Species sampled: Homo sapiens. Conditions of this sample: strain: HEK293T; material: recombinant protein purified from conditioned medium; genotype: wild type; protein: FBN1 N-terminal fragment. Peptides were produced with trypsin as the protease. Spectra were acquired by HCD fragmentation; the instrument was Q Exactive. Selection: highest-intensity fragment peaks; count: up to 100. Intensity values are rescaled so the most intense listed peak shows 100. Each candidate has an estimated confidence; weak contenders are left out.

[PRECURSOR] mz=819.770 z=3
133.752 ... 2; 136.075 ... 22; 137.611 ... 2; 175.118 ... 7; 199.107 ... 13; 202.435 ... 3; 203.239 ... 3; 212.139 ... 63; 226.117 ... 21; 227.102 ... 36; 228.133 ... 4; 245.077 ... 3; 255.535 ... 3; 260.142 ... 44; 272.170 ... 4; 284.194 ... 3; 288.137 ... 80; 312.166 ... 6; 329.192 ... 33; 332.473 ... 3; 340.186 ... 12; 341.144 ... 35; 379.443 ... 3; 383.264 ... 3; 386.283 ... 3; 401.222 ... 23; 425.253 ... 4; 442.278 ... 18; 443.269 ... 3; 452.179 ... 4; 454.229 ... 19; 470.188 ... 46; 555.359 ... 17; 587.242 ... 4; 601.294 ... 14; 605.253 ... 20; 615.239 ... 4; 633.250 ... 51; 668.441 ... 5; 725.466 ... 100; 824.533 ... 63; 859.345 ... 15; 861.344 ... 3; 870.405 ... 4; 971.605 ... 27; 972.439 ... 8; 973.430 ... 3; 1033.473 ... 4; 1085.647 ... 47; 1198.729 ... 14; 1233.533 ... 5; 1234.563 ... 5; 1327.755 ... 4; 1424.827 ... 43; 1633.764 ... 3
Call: [Carbamidomethyl]-VMIPQDEYPEINFVGLLIGPR - low, 60%; else VM[Carbamidomethyl]IPQDEYPEINFVGLLIGPR - very low, 10%
Measured neutral mass: 2456.288 Da
Assignments (top candidate): 136.08: imm(Y); 175.12: y(1); 199.11: PE-CO internal; 226.12: PQ internal; 227.10: PE internal; 228.13: IN internal; 245.08: DE internal; 260.14: a(2); 272.17: y(2); 284.19: GLL internal; 288.14: b(2); 312.17: y(3)-NH3; 329.19: y(3); 340.19: PEI internal; 341.14: PQD internal; 383.26: VGLL internal; 401.22: b(3); 425.25: y(4)-NH3; 442.28: y(4); 454.23: IPQD internal; 470.19: PQDE internal; 555.36: y(5); 601.29: PEINF internal; 633.25: PQDEY internal; 668.44: y(6); 725.47: y(7); 824.53: y(8); 870.41: b(7); 971.61: y(9); 1033.47: b(8); 1085.65: y(10); 1198.73: y(11); 1327.76: y(12); 1424.83: y(13); 1633.76: b(13)